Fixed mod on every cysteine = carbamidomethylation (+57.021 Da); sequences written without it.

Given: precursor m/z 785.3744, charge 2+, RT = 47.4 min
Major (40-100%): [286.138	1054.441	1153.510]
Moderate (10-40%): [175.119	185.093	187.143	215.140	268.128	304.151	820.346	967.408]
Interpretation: TTTIVSFSDDEQAR 90%
Modified residues: none
Bonds covered: 6 of 13
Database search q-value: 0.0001
Precursor neutral mass: 1568.734 Da
Peak annotations:
  175.119 y1+
  820.346 y7+
  967.408 y8+
  1054.441 y9+
  1153.510 y10+
  304.151 b3+
  185.093 b2-H2O+
  286.138 b3-H2O+
  187.143 internal TI-CO
  215.140 internal TI

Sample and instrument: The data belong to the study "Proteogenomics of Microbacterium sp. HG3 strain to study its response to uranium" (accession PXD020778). Sampled organism(s): Microbacterium sp. Conditions of this sample: strain: HG3. enzyme=trypsin. Acquired on Q Exactive HF.